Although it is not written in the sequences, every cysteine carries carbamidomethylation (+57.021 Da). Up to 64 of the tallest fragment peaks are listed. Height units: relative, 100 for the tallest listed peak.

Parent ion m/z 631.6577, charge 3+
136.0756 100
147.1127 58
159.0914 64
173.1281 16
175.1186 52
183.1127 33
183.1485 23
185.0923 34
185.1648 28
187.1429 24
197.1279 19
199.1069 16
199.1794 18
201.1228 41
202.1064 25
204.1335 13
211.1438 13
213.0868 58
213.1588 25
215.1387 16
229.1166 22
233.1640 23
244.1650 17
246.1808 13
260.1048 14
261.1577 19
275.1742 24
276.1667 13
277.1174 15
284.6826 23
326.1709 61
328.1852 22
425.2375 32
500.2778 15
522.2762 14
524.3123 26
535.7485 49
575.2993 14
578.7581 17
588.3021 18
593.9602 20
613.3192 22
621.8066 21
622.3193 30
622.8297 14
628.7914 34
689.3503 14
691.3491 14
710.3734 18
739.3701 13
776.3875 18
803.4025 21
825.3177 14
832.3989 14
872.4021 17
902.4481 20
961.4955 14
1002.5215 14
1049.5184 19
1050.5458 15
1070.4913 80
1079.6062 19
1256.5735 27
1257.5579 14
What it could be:
1. IPDIVVWPTCHDDVVK (99%)
Theoretical neutral mass: 1891.9502 Da
Residues the ladder does not order: I4-V6, P8-H11
Peak identities:
| m/z | ion |
|---|---|
| 1070.4913 | y9 |
| 159.0914 | imm W |
| 326.1709 | b3 |
| 147.1127 | y1 |
| 535.7485 | y9²⁺ |
| 628.7914 | y10²⁺ |
| 425.2375 | int(PDIV) |
| 1256.5735 | y10 |
| 183.1485 | a2 |
| 328.1852 | int(DIV) |
| 593.9602 | y15³⁺ |
| 173.1281 | y3²⁺ |
| 575.2993 | y5 |
| 211.1438 | b2 |
| 246.1808 | y2 |

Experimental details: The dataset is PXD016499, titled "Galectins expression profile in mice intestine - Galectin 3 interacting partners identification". Taxon: Mus musculus. Conditions of this sample: strain: C57BL/6; material: jejunum enterocytes. Enzyme used for proteolysis: trypsin. Peptide fragmentation: HCD.